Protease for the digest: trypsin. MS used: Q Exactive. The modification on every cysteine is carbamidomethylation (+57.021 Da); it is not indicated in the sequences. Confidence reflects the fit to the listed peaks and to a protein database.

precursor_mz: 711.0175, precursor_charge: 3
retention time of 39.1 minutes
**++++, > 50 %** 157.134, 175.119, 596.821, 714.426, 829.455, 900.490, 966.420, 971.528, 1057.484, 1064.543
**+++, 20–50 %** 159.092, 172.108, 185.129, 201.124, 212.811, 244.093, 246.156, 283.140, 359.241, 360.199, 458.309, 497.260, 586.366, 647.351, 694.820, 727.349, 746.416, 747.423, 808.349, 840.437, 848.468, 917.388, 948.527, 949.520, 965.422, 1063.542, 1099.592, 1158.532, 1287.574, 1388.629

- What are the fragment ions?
  900.49 is y8 | 829.46 is y7 | 971.53 is y9 | 175.12 is y1 | 714.43 is y6 | 157.13 is a2 | 359.24 is y3 | 458.31 is y4 | 586.37 is y5 | 246.16 is y2 | 185.13 is b2 | 1099.59 is y11

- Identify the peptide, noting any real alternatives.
  ALNEGSSQTGSGAAADQQVLAR [99%]

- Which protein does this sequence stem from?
  Translation elongation factor EF1B beta/delta subunit guanine nucleotide exchange domain-containing protein (DPMN_124029, A0A9D4GVE3), residues 64 to 85.

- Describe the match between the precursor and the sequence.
  m/z calculated: 711.0173. Resulting error: +0.2 ppm.